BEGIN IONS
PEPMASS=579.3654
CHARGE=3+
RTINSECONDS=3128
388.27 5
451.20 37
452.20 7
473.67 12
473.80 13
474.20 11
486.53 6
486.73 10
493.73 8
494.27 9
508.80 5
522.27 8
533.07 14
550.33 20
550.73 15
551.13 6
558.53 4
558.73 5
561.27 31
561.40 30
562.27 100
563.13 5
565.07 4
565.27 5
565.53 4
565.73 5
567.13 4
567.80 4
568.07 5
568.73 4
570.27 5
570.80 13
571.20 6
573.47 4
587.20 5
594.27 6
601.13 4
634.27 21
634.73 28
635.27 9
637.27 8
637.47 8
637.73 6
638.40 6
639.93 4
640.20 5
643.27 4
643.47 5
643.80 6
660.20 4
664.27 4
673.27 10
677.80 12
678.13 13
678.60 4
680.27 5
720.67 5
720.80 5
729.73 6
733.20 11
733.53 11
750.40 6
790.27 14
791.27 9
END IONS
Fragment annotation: y1 +K(tmtpro) (451.20) | y2 +V (550.33) | y3 +S (637.27) | y4 +I (750.40) | y6(2+) +PV (473.80) | b2 +(tmtpro)-SK(glut) (634.27) | b4 +GV (790.27) | b6(2+) +PV (493.73) | b3-H2O or y9(2+) (673.27) | y1 M+1 (452.20) | b4 M+1 (791.27)
Likeliest peptide: (tmtpro)-SK(glut)GVPVISVK(tmtpro)
Confidence: 0.90
Theoretical neutral mass: 1735.0741 Da; Bond coverage: 6 of 9; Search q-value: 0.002; Source protein: Scaffold attachment factor B1 (SAFB, Q15424); Location: 569-578; Measured neutral mass: 1735.074 Da

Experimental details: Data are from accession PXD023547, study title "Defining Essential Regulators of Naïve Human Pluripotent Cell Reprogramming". The sample was sourced from Homo sapiens. Conditions of this sample: material: pluripotent stem cell chromatin; extract: anti-PCGF3+5 chromatin immunoprecipitation (RIME). The digestion used trypsin. Mass spectrometer: Orbitrap Fusion Lumos. Fragmentation method: CID. MS2 resolution: low (0.5 m/z tolerance).